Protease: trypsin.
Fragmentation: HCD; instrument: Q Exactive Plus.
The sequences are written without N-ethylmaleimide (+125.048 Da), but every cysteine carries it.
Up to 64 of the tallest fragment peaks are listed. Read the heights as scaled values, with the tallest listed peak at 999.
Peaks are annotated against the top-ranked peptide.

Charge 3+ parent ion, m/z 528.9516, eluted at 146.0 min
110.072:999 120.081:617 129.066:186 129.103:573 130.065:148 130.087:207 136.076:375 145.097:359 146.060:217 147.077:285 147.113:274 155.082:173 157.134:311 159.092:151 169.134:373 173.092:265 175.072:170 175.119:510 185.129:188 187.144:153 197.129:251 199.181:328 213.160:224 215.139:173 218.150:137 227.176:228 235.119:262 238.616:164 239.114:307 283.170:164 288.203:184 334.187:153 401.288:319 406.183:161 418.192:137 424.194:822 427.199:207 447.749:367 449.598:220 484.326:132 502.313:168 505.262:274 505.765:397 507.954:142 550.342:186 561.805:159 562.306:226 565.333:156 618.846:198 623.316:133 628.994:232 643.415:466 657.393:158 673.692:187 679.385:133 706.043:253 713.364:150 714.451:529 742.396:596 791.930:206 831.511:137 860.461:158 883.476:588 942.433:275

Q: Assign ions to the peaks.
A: 175.12 (y1 +R), 288.20 (y2 +L), 401.29 (y3 +L), 643.42 (y5 +LE), 714.45 (y6 +A), 175.07 (b2 +SS), 623.32 (b6), 942.43 (b9 +TM(ox)A), 427.20 (b8-H2O++), 147.08 (a2), 110.07 (immonium H)

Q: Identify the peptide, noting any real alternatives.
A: SSPHLTTM(ox)ALELLR, probability 99%

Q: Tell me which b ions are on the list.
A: b2, b6 and b9.